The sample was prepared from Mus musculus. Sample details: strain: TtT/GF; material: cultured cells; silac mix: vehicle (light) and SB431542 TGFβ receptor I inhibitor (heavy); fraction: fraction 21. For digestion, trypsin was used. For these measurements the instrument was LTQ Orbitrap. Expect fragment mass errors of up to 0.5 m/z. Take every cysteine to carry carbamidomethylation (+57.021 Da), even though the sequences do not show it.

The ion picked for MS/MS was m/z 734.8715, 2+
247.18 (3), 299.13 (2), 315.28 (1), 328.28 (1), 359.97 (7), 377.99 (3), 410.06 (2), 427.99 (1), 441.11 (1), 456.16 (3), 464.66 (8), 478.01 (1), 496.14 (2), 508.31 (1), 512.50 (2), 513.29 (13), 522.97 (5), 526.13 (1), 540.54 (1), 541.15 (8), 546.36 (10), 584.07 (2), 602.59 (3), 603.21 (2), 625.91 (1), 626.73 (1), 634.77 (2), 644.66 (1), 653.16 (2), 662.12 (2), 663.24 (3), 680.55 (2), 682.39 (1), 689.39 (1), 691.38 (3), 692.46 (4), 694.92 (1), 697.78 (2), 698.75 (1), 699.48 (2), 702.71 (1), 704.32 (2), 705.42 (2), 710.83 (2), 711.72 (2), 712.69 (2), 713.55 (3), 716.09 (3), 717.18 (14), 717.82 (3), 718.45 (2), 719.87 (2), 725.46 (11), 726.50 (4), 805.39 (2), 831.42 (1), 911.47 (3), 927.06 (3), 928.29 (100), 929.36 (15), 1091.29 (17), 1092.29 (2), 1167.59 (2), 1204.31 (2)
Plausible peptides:
1. YTLYPNNFQFR[Label:13C(6)] [0.99]
Modifications: a heavy SILAC label on R11
Chemical formula: C64[13C]6H95N17O18
Theoretical neutral mass: 1467.7242 Da
Intensity explained: 72%
Bonds covered: 6 of 10
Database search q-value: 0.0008
Source protein: Beta-hexosaminidase subunit alpha (Hexa, P29416)
Location: 37-47
Annotated peaks: 928.29 [y7], 1091.29 [y8], 929.36 [y7 isotope], 717.18 [y5], 513.29 [a4], 725.46 [precursor-H2O++], 546.36 [y8++], 464.66 [y7++], 541.15 [b4], 359.97 [b3-H2O], 522.97 [b4-H2O], 602.59 [y9++], 456.16 [y3], 377.99 [b3], 1204.31 [y9], 1092.29 [y8 isotope], 653.16 [y10++]